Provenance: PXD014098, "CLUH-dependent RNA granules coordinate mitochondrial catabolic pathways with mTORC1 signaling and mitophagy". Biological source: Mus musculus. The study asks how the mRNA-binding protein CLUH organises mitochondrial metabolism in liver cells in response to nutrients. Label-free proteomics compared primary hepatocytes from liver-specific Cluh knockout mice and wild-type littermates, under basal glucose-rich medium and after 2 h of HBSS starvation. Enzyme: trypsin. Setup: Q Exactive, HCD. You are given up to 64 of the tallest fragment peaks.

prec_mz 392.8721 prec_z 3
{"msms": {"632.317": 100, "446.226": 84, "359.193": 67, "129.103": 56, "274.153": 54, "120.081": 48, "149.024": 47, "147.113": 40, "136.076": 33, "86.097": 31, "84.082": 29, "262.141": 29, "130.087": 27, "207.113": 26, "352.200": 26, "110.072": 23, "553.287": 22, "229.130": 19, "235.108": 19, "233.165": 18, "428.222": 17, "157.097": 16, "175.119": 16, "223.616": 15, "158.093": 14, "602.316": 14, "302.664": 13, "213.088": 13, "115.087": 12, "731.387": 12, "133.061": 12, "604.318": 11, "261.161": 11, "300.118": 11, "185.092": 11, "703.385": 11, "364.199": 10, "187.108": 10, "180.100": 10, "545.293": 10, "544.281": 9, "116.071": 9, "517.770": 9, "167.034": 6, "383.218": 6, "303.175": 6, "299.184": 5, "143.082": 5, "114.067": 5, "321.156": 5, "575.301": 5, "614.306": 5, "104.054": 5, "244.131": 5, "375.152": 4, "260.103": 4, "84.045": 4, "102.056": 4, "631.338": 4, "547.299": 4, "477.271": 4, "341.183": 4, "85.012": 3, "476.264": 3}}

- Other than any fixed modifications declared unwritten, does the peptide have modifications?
  No, nothing to report.

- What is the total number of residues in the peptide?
  Length: 11 residues.

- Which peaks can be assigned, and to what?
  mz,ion
632.317,b6
446.226,y4
359.193,y3
129.103,y1-18
120.081,imm F
147.113,y1
84.082,imm K-17
262.141,y2
130.087,y1-17
553.287,y10^2
428.222,b4
157.097,internal GV
223.616,y4^2
602.316,y6
213.088,internal PD
115.087,a2
731.387,b7
604.318,a6
300.118,internal SPD
185.092,internal SP
187.108,internal VS
180.100,y3^2
545.293,y5
544.281,y10-18^2
517.770,y9^2
299.184,b3
143.082,b2
575.301,b5
614.306,b6-18
244.131,y2-18
84.045,imm E-18
102.056,imm E
547.299,a5
341.183,y3-18

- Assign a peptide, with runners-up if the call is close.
  AAREFGVSPDK, 99%

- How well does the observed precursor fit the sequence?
  The m/z should be 392.8718 in theory, so the error is +0.8 ppm.

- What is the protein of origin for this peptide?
  Valine--tRNA ligase (Vars1, Q9Z1Q9), residues 766 to 776.